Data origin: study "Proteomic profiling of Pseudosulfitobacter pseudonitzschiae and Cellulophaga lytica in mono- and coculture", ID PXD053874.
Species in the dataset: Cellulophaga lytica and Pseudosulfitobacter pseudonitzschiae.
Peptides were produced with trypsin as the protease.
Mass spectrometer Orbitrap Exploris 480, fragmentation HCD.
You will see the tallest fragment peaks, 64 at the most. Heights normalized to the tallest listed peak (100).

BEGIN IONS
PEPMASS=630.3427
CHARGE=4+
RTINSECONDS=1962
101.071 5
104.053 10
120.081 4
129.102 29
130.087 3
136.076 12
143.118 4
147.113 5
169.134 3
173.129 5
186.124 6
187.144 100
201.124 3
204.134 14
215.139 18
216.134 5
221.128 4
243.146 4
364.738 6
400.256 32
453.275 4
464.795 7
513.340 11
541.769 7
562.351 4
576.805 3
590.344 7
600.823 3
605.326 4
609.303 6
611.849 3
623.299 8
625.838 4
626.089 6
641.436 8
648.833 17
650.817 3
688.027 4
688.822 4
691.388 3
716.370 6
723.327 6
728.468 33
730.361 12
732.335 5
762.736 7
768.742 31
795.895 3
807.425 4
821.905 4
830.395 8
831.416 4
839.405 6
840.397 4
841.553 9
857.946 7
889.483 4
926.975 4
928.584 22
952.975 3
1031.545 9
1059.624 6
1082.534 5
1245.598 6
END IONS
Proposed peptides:
#1 TLGGKPLHTFEDYMSISKLPVGK [99%]
Formula: C115H184N28O33S | Matched intensity: 78% | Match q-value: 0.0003 | Species: Cellulophaga lytica | Neutral mass: 2517.342 Da | Cleavage: one end was not made by the enzyme
Peak annotations: y1 = 147.11 | y2 = 204.13 | y4 = 400.26 | y5 = 513.34 | y6 = 641.44 | y7 = 728.47 | y7(2+) = 364.74 | y8 = 841.55 | y9 = 928.58 | y9(2+) = 464.80 | y10 = 1059.62 | y11(2+) = 611.85 | y14(2+) = 807.43 | y15(2+) = 857.95 | y18(2+) = 1031.55 | y18(3+) = 688.03 | y21(3+) = 768.74 | y21(4+) = 576.81 | b2 = 215.14 | b12(2+) = 648.83 | b13(2+) = 730.36 | b15(2+) = 839.41 | y1-18 = 129.10 | y1-17 = 130.09 | y2-18 = 186.12 | b15-18(2+) = 830.40 | a2 = 187.14 | parent-18(4+) = 625.84 | parent-17(4+) = 626.09 | int. SI-28 = 173.13 | int. SI = 201.12 | int. SK = 216.13 | int. GGK = 243.15 | immonium M = 104.05 | immonium F = 120.08 | immonium Y = 136.08